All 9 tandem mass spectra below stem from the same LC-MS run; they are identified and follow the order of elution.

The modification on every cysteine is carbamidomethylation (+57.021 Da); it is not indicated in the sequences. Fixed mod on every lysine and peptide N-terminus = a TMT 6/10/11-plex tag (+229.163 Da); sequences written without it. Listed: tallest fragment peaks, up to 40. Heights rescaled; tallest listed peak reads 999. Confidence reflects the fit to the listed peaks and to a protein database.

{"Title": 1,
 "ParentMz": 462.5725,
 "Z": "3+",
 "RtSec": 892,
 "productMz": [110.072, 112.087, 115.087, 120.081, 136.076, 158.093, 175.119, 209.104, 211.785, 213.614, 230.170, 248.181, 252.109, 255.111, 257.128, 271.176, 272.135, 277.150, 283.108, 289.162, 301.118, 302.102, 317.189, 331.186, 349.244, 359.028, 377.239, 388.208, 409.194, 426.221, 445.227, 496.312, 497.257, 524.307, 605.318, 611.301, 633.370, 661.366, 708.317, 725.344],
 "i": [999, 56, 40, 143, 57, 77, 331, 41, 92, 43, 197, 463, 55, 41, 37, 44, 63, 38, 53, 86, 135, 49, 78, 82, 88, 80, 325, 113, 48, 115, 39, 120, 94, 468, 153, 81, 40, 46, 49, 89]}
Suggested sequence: FFHNNAHNR, confident, 99%
Monoisotopic mass: 1384.6952 Da
Assigned peaks: 110.072 Imm-H, 524.307 b2, 175.119 y1, 377.239 b1, 230.170 cleaved tag, 120.081 Imm-F, 496.312 a2, 426.221 y3, 388.208 b4^2, 497.257 y4, 725.344 y6, 349.244 a1, 289.162 y2, 331.186 b3^2, 611.301 y5, 158.093 y1-NH3, 272.135 y2-NH3, 112.087 Imm-R-NH3, 252.109 internal HN, 708.317 y6-NH3, 409.194 y3-NH3, 661.366 b3, 213.614 y3^2, 209.104 internal AH, 633.370 a3, 445.227 b5^2

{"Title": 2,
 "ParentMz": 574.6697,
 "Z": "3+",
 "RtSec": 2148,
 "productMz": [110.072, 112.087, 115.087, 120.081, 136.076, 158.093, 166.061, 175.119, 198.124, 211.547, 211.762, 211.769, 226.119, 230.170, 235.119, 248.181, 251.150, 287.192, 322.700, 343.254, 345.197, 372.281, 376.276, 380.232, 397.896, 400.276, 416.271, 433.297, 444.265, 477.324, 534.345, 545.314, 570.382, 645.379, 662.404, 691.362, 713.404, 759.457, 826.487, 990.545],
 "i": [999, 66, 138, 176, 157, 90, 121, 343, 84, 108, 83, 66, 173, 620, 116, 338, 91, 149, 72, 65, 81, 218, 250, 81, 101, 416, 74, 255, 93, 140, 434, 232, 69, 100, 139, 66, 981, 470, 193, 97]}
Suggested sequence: GIPTDIHPQTGK, confident, 99%
Monoisotopic mass: 1720.9878 Da
Assigned peaks: 110.072 Imm-H, 713.404 b5, 230.170 cleaved tag, 759.457 y5, 534.345 y3, 400.276 b2, 433.297 y2, 376.276 y1, 372.281 a2, 826.487 b6, 226.119 internal PQ, 287.192 b1, 662.404 y4, 235.119 internal HP, 645.379 y4-NH3, 251.150 internal IH, 198.124 internal PQ-CO, 380.232 y5^2, 416.271 y2-NH3, 322.700 y4-H2O^2

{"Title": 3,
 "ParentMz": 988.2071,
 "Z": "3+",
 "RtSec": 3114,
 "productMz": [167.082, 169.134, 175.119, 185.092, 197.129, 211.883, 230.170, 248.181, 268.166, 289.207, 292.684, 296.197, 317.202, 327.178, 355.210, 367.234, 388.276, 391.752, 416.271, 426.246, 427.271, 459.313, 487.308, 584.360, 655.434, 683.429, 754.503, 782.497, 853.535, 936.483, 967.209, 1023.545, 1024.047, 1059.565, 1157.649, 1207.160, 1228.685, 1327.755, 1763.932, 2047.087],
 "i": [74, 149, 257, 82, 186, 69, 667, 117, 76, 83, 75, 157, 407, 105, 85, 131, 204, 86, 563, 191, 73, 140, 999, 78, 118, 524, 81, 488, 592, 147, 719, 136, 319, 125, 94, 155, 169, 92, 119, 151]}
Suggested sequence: SVAPVVAPSVGTNYVASTKGEAPM[Oxidation]R, probable, 90%
Monoisotopic mass: 2961.5999 Da | Species: Synechococcus elongatus
Assigned peaks: 487.308 b3, 230.170 cleaved tag, 853.535 b7, 416.271 b2, 683.429 b5, 782.497 b6, 317.202 b1, 175.119 y1, 388.276 a2, 426.246 y4-CH4SO, 197.129 internal PV, 1228.685 b21-NH3^2, 296.197 internal PVV, 169.134 internal PV-CO, 459.313 a3, 367.234 internal VAPV, 655.434 a5, 1157.649 y9-CH4SO, 1327.755 y11-CH4SO, 355.210 y3-CH4SO, 289.207 a1, 185.092 internal PS, 754.503 a6, 584.360 b4, 268.166 internal VAP, 167.082 internal PS-H2O

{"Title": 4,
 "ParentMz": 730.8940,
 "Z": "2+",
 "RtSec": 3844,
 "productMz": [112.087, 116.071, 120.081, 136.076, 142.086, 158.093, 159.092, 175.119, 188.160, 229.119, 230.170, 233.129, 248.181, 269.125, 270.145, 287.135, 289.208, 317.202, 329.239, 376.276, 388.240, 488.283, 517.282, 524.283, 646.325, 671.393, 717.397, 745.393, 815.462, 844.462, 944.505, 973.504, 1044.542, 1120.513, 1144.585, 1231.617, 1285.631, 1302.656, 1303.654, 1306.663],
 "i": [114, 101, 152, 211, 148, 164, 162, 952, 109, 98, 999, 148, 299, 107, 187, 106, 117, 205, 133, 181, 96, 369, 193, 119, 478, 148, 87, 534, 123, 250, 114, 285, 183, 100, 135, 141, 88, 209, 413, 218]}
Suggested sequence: SAEEVVEALER, confident, 99%
Monoisotopic mass: 1459.7721 Da | Species: Synechococcus elongatus
Assigned peaks: 230.170 cleaved tag, 175.119 y1, 745.393 b5, 646.325 b4, 488.283 y4, 973.504 b7, 844.462 b6, 317.202 b1, 517.282 b3, 1044.542 b8, 158.093 y1-NH3, 1144.585 y10, 815.462 y7, 289.208 a1, 112.087 Imm-R-NH3, 944.505 y8, 287.135 y2-NH3, 229.119 internal EV, 388.240 b2, 717.397 a5

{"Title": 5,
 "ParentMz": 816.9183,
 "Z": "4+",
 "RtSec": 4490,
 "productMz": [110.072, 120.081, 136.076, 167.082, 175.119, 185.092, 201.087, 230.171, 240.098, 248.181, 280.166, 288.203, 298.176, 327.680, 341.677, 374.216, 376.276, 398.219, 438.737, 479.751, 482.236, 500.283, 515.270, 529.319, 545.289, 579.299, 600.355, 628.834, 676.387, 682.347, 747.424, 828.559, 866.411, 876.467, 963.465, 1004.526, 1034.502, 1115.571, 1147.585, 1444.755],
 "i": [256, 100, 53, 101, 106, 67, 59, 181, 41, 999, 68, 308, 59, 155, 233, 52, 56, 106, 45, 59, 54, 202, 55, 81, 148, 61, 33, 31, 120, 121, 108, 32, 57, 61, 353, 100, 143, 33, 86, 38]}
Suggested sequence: SNNHIYAQVIDDAAGHTLAAASSLDPDLR, probable, 90%
Monoisotopic mass: 3263.6374 Da | Species: Synechococcus elongatus
Assigned peaks: 288.203 y2, 110.072 Imm-H, 341.677 b4^2, 500.283 y4, 230.171 cleaved tag, 545.289 b3, 682.347 b4, 398.219 b5^2, 175.119 y1, 579.299 b8^2, 479.751 b6^2, 515.270 b7^2, 136.076 Imm-Y, 1115.571 y11, 628.834 b9^2

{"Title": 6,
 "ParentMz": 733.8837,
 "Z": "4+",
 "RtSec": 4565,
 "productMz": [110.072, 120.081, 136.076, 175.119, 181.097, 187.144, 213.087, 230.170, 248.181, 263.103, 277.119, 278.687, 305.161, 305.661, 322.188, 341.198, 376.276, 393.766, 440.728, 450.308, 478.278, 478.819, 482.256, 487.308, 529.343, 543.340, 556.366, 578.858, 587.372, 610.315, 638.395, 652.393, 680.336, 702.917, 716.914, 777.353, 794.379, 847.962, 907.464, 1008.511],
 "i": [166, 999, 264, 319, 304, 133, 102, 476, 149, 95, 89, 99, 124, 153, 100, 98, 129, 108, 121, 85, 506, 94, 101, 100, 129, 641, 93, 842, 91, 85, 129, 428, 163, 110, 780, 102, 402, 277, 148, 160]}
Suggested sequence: KAQLGEAFEFDTETLNSDGVFR, confident, 99%
Monoisotopic mass: 2931.5020 Da | Species: Synechococcus elongatus
Assigned peaks: 120.081 Imm-F, 578.858 b7^2, 716.914 b9^2, 543.340 b6^2, 478.278 y4, 230.170 cleaved tag, 652.393 b8^2, 794.379 y7, 175.119 y1, 847.962 b11^2, 680.336 y6, 1008.511 y9, 907.464 y8, 305.161 y2-NH3, 393.766 b3^2, 777.353 y7-NH3, 322.188 y2, 263.103 internal FD, 478.819 b5^2, 277.119 internal FE, 450.308 b4^2

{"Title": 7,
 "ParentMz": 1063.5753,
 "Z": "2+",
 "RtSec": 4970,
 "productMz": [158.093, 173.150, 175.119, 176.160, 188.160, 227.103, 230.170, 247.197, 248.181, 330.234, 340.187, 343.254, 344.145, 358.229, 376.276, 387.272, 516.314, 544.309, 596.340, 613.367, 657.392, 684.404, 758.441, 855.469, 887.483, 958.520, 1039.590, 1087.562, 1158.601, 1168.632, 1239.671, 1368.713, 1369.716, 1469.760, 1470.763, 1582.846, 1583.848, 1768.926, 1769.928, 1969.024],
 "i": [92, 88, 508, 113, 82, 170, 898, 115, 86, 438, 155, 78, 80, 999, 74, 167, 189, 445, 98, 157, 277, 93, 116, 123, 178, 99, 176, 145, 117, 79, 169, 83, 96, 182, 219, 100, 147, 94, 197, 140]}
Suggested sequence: QWLTEAEALGNAPELVR, confident, 99%
Monoisotopic mass: 2125.1371 Da | Species: Synechococcus elongatus
Assigned peaks: 358.229 b1, 230.170 cleaved tag, 175.119 y1, 544.309 b2, 330.234 a1, 657.392 b3, 1470.763 y14+i, 1769.928 y16+i, 516.314 y4, 1469.760 y14, 887.483 b5, 1039.590 y10, 227.103 internal PE, 1239.671 y12, 387.272 y3, 613.367 y5, 340.187 internal PEL, 1583.848 y15+i, 1087.562 b7, 855.469 y8, 1158.601 b8, 758.441 b4, 1582.846 y15, 958.520 b6, 596.340 y5-NH3, 1369.716 y13+i, 1768.926 y16, 684.404 y6, 158.093 y1-NH3, 1368.713 y13, 1168.632 y11

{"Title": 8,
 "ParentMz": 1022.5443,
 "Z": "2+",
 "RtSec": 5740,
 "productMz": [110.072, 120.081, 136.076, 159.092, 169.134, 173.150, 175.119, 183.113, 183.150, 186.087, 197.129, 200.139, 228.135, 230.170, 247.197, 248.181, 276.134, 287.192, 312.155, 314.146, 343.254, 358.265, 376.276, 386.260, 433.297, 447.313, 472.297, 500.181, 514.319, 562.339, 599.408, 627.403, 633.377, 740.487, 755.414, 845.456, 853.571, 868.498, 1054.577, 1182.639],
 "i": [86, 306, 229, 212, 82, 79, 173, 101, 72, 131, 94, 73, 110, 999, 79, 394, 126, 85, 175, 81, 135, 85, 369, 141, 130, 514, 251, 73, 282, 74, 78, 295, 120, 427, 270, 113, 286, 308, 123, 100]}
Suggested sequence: LEPGEIWQGQQVFQVG, probable, 90%
Monoisotopic mass: 2043.0628 Da | Species: Synechococcus elongatus
Assigned peaks: 230.170 cleaved tag, 868.498 b6, 120.081 Imm-F, 755.414 b5, 472.297 b2, 159.092 Imm-W, 343.254 b1, 1054.577 b7, 1182.639 b8, 314.146 internal QGQ

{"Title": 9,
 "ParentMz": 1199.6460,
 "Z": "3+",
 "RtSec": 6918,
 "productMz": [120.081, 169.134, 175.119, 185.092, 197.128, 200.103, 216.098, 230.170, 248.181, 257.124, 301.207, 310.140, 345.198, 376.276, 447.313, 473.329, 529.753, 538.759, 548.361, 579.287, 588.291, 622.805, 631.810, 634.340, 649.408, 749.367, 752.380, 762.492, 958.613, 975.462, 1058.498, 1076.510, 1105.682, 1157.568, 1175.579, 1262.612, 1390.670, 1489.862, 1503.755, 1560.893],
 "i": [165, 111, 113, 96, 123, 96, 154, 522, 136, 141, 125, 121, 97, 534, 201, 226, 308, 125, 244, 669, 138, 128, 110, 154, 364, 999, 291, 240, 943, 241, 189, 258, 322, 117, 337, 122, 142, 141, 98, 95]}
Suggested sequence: AFGEDPETVSQLTTAFIAGAQQFPVLTTAK, confident, 99%
Monoisotopic mass: 3595.9180 Da
Assigned peaks: 749.367 b5, 958.613 y7, 376.276 y1, 230.170 cleaved tag, 649.408 y4, 1175.579 b9, 1105.682 y8, 1076.510 b8, 548.361 y3, 975.462 b7, 762.492 y5, 447.313 y2, 1058.498 b8-H2O, 120.081 Imm-F, 216.098 internal SQ, 634.340 b4, 1390.670 b11, 1489.862 y12, 257.124 internal QQ, 301.207 b1, 197.128 internal PV, 1262.612 b10, 1157.568 b9-H2O, 169.134 internal PV-CO, 1503.755 b12, 200.103 internal AQ, 1560.893 y13

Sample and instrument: Sample: Synechococcus elongatus PCC 7942 = FACHB-805. Proteomic analysis of a Synechococcus elongatus PCC 7942 strain engineered for inducible sucrose secretion, to see how sucrose export changes the proteome. Samples were TMT-labelled and pooled, so the single run holds several conditions mixed together. Protein digestion was performed with trypsin. MS instrument: Q Exactive HF.